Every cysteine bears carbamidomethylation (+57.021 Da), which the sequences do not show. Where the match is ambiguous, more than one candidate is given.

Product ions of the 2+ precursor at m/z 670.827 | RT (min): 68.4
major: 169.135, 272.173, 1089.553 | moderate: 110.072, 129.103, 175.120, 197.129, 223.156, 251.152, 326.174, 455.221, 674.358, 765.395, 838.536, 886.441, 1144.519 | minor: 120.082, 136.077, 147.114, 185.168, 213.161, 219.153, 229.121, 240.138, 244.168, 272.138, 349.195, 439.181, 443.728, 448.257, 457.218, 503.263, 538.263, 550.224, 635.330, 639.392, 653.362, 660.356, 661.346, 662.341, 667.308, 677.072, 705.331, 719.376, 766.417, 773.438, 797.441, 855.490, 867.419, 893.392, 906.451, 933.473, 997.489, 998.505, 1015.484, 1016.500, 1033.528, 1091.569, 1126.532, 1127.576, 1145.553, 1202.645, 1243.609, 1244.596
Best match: PVEEPDPEVMAK, 0.99
Molecular formula: C58H93N13O21S | Matched intensity: 37% | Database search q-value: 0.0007 | Protein: Heterogeneous nuclear ribonucleoprotein R (HNRNPR, O43390) | Location: 328-339
Ions assigned: y1-H2O (129.103), y1 (147.114), a2 (169.135), b2 (197.129), b3 (326.174), y3 (349.195), y8(2+) (443.728), y4 (448.257), b4 (455.221), internal PEVM (457.218), b6 (667.308), y6 (674.358), y8 (886.441), b8 (893.392), y9-H2O (997.489), y9 (1015.484), y10-H2O (1126.532), y10 (1144.519), y11 (1243.609)

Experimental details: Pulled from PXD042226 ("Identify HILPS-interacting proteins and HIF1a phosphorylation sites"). Origin (species): Homo sapiens. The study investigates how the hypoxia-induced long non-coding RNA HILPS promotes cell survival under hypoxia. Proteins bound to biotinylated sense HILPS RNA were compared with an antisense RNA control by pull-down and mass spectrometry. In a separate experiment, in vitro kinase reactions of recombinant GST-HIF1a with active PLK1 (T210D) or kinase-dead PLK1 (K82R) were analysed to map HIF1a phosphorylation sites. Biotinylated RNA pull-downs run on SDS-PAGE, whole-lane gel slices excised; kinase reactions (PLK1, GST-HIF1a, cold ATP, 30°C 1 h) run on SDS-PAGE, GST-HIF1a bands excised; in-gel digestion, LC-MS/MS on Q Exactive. Sample conditions: material: RNA pull-down eluate; treatment: bait: biotinylated sense HILPS RNA. The sample was digested using trypsin. Fragmentation by HCD; spectra measured on Q Exactive.